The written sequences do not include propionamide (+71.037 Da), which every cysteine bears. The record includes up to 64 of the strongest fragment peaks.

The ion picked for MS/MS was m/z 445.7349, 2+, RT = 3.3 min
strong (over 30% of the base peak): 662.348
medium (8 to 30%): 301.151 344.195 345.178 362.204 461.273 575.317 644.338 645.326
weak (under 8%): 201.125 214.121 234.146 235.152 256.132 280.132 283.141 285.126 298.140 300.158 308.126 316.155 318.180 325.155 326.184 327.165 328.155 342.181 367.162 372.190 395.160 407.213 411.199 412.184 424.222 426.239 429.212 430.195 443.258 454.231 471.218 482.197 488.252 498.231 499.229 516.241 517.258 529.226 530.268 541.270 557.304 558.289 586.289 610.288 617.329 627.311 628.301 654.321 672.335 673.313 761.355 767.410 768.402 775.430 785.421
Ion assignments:
201.13,a2
214.12,int NV
234.15,y2
283.14,int SNV-18
298.14,b3-18
301.15,int SNV
316.16,b3
342.18,int NVQ
344.20,y3-18
345.18,y3-17
362.20,y3
412.18,b4-18
429.21,int SNVQ
430.20,b4
443.26,y4-18
461.27,y4
557.30,y5-18
558.29,y5-17
575.32,y5
644.34,y6-18
645.33,y6-17
662.35,y6
775.43,y7
Peptide candidates: {"DLSNVQSK": "99%"}
Formula: C36H63N11O15; Theoretical neutral mass: 889.4505 Da; Precursor mass error: +5.3 ppm; Explained intensity: 74%; Bonds covered: 6 of 7; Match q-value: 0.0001; Species: Homo sapiens; Measured neutral mass: 889.455 Da

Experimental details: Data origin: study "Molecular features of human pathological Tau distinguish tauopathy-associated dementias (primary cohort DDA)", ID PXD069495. Species: Homo sapiens. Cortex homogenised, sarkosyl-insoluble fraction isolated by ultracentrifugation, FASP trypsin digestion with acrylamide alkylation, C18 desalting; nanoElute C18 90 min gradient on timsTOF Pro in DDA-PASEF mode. Recorded for this sample: material: cerebral cortex; clinical group: Alzheimer disease; extract: sarkosyl-insoluble fraction. Enzymatic digestion was performed using trypsin. Spectrometer: timsTOF Pro.